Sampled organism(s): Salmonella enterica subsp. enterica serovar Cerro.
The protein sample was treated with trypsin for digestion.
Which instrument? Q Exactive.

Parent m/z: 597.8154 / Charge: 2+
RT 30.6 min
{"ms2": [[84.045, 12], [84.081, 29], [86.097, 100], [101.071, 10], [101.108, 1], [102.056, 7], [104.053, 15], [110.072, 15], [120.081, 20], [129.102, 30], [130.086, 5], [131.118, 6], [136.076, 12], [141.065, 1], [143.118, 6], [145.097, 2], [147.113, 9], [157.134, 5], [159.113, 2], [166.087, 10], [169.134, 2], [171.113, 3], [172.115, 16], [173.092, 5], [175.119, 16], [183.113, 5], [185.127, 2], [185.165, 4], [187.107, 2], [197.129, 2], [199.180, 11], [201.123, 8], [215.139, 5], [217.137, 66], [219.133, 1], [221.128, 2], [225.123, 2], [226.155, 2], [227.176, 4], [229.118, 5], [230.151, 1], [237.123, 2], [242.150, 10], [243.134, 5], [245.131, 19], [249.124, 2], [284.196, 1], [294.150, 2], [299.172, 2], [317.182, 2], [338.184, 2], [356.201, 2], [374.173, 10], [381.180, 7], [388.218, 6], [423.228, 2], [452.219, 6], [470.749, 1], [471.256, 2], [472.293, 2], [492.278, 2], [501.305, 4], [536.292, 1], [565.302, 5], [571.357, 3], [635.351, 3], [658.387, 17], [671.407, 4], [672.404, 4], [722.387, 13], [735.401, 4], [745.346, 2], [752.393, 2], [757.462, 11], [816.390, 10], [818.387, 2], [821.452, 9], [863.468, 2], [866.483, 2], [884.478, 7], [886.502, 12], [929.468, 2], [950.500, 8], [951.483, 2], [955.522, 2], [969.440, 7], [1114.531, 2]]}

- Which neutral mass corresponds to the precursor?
  Mass (neutral) 1193.616 Da, computed as (m/z − 1.00728) × 2.

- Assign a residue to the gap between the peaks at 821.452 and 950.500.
  The gap comes to 129.048. The residue that fits is glutamate (E), residue mass 129.043.

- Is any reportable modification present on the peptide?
  Yes, the peptide is modified: oxidation on M7.

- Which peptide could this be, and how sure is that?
  * MLEVSVM(ox)TIR - 0.99

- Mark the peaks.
  84.045 = imm(E-H2O); 86.097 = imm(L/I); 102.056 = imm(E); 104.053 = imm(M); 175.119 = y1; 217.137 = a2; 245.131 = b2; 374.173 = b3; 536.292 = y4; 571.357 = y5-CH4SO; 635.351 = y5; 658.387 = y6-CH4SO; 722.387 = y6; 821.452 = y7; 886.502 = y8-CH4SO; 950.500 = y8